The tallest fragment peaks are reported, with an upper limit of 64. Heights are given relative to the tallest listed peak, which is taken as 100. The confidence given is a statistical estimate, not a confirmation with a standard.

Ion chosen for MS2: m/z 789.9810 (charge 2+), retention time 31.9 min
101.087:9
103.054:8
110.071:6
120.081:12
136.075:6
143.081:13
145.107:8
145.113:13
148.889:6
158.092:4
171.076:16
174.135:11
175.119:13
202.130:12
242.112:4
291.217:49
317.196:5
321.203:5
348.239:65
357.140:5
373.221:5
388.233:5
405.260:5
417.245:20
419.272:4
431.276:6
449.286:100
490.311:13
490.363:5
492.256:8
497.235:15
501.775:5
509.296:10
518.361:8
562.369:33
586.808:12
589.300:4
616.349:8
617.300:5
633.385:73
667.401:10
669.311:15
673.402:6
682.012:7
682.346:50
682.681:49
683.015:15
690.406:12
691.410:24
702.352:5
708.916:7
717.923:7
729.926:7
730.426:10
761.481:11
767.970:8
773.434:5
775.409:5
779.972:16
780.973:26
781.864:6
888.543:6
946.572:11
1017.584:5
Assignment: (+144.10)-TK(+144.10)DGVVEITGK(+144.10) [99%]
Formula: C61[13C]9H123N16[15N]3O21
Calculated monoisotopic mass: 1577.9354 Da
Intensity explained: 48%
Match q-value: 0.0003
From protein: Heat shock protein beta-1 (HSPB1, P04792)
Location: 113-123
Residues whose order the peaks leave open: none
Peak assignments: 449.286 (y3), 633.385 (b3), 348.239 (y2), 291.217 (y1), 562.369 (y4), 780.973 (precursor-H2O^2+), 691.410 (y5), 690.406 (b4), 946.572 (y8), 667.401 (y10^2+), 509.296 (b7^2+), 518.361 (b2), 431.276 (y3-H2O), 888.543 (b6), 673.402 (y5-H2O), 1017.584 (b7), 388.233 (int K(+144.10)D), 490.363 (a2)

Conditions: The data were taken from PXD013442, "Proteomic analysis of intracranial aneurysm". Sample: Homo sapiens. Recorded for this sample: material: brain vessel tissue; groups in itraq mix: control and three intracranial aneurysm subgroups (pooled). Proteins were cut into peptides with trypsin. Setup: LTQ Orbitrap, HCD.